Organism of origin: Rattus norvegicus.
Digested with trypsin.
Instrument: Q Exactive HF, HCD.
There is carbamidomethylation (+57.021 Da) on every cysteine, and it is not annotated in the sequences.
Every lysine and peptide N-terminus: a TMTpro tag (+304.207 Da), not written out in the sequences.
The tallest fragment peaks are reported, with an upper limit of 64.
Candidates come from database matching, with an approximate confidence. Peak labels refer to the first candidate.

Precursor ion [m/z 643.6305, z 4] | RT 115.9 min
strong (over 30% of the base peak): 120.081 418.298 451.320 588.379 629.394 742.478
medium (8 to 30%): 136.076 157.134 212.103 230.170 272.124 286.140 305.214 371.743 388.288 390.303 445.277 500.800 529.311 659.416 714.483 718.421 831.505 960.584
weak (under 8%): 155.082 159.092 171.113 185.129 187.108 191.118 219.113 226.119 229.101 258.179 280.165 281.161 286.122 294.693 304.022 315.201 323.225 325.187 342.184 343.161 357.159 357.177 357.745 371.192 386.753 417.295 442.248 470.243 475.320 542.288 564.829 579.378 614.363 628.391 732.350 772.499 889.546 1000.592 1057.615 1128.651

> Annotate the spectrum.
  451.320 y1 +K
  588.379 y2 +H
  294.693 y2 2+
  659.416 y3 +A
  772.499 y4 +L
  386.753 y4 2+
  1000.592 y6 +PM
  500.800 y6 2+
  1057.615 y7 +G
  529.311 y7 2+
  1128.651 y8 +A
  564.829 y8 2+
  614.363 y9 2+ +V
  418.298 b1 +I
  629.394 b3 +PN
  742.478 b4 +I
  889.546 b5 +F
  960.584 b6 +A
  390.303 a1
  714.483 a4
  155.082 internal-GP
  157.134 internal-AI-CO
  171.113 internal-IG
  185.129 internal-AI
  191.118 internal-FA-CO
  212.103 internal-PN
  219.113 internal-FA
  226.119 internal-AGP
  229.101 internal-PM
  272.124 internal-GDV
  286.122 internal-GPM
  286.140 internal-IGD
  325.187 internal-PNI
  342.184 internal-PML
  357.159 internal-AGPM
  357.177 internal-AIGD
  371.192 internal-GDVV
  120.081 imm(F)
  305.214 intact tag

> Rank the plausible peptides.
IPNIFAIGDVVAGPMLAHK (confidence 99%)

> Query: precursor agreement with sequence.
A theoretical m/z of 643.6299 puts the error at +1.0 ppm.

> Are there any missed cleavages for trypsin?
The peptide contains none.